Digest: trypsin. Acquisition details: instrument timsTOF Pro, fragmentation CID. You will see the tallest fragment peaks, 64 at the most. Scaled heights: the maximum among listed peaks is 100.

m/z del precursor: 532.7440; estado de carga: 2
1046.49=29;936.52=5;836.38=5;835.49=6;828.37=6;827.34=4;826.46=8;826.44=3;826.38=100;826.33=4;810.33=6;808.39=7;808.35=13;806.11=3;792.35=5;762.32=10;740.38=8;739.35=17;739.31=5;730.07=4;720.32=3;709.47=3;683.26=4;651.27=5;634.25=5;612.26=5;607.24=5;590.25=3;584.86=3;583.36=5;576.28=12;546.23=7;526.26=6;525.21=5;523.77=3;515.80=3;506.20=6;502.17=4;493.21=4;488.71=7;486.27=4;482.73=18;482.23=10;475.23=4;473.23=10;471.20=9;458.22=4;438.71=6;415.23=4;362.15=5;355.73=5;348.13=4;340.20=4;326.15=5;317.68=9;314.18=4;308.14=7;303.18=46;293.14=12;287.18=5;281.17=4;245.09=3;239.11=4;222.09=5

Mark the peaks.
303.18  y2
475.23  y4
576.28  y5
739.35  y6
826.38  y7
482.23  y8 2+
326.15  b3
762.32  b7
473.23  y8-H2O 2+
308.14  b3-H2O
471.20  b4-H2O

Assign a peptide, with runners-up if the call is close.
1. THSYTGDQR (prob. 0.99)

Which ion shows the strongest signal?
m/z 826.38 = y7; the last 7 residues (SYTGDQR), charge 1+.

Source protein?
Glyceraldehyde-3-phosphate dehydrogenase GAPA1, chloroplastic (GAPA1, P25856), residues 239 to 247 (not unique: other genes encoding it, 7).

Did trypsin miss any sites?
Missed cleavages: none.